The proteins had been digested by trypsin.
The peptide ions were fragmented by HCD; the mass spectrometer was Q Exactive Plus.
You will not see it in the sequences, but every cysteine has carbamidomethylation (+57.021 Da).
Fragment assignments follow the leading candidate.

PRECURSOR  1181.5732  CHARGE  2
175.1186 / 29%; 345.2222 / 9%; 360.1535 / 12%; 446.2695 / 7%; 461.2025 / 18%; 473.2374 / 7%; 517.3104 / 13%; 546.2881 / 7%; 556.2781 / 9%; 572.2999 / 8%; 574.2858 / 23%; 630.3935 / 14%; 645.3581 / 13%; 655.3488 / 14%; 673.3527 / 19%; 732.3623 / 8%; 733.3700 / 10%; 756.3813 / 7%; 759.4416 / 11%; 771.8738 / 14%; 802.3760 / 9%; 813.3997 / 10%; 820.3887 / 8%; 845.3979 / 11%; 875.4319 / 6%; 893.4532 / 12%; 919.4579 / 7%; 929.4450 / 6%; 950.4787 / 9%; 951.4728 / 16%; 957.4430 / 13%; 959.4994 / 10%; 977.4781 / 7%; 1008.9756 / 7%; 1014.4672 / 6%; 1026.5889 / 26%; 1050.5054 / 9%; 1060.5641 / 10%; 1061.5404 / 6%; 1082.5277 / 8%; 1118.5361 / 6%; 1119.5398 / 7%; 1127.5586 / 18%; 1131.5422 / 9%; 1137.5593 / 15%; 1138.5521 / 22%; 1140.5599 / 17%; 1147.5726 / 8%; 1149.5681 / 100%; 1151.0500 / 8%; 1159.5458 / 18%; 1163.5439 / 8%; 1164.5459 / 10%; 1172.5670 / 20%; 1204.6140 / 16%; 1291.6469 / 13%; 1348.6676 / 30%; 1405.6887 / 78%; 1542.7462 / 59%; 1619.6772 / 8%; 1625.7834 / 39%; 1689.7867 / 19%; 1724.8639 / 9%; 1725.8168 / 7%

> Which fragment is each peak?
175.1186: y1 +R
345.2222: y3 +AV
446.2695: y4 +T
517.3104: y5 +A
630.3935: y6 +I
759.4416: y7 +E
959.4994: y9 +AE
1060.5641: y10 +T
1204.6140: y12 +GS
1291.6469: y13 +S
1348.6676: y14 +G
1405.6887: y15 +G
1542.7462: y16 +H
771.8738: y16^2+
1689.7867: y17 +M(+15.99)
845.3979: y17^2+
951.4728: y19^2+ +LV
1008.9756: y20^2+ +D
1082.5277: y21^2+ +F
461.2025: b4
574.2858: b5 +L
673.3527: b6 +V
820.3887: b7 +M(+15.99)
957.4430: b8 +H
1014.4672: b9 +G
1625.7834: y17-64
813.3997: y17-64^2+
556.2781: b5-18
655.3488: b6-18
802.3760: b7-18
893.4532: b8-64
546.2881: a5
645.3581: a6
1149.5681: p-64^2+
1172.5670: p-18^2+
360.1535: internal PFD
473.2374: internal PFDL

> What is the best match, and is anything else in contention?
1) TPFDLVM(+15.99)HGGSGSTAEEIATAVR (confidence 99%)

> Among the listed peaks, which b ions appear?
b4, b5, b6, b7, b8 and b9.

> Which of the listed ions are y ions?
y1, y3, y4, y5, y6, y7, y9, y10, y12, y13, y14, y15, y16, y17, y19, y20 and y21.